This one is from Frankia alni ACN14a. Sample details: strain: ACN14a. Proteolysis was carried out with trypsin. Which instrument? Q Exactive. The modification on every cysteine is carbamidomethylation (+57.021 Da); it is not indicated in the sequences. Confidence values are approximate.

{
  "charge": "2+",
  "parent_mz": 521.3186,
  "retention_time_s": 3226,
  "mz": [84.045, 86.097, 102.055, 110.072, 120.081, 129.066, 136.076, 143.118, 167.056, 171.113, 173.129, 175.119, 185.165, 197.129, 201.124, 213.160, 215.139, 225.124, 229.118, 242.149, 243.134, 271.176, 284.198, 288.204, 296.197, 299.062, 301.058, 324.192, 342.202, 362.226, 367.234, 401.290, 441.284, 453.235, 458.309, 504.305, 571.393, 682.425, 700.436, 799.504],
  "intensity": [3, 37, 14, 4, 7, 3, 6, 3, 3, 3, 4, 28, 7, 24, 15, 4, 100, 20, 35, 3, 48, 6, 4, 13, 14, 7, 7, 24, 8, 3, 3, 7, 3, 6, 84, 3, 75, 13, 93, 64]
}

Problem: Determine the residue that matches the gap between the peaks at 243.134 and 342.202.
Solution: Gap: 99.068 | Match: valine (V) | Residue mass: 99.068

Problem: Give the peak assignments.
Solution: y1 +R (175.119), y2 +I (288.204), y3 +L (401.290), y4 +G (458.309), y5 +L (571.393), y6 +E (700.436), y7 +V (799.504), b2 +EL (243.134), b3 +V (342.202), y2-NH3 (271.176), y4-NH3 (441.284), y6-H2O (682.425), b2-H2O (225.124), b3-H2O (324.192), b4-H2O (453.235), a1 (102.055), a2 (215.139), internal LG-CO (143.118), internal LG (171.113), internal LV-CO (185.165), internal VE-CO (201.124), internal LV (213.160), internal VE (229.118), internal LGL (284.198), imm E-H2O (84.045), imm L/I (86.097)

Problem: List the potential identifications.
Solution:
- ELVELGLIR: high, 99%

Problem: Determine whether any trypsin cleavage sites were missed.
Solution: Missed sites: 0.

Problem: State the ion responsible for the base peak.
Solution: The peak at m/z 215.139 is a2: the first 2 residues (EL), charge 1+, minus CO.

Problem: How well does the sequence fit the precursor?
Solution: Since the calculated m/z is 521.3188, the error works out to -0.3 ppm.

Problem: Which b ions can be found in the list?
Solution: b2 and b3.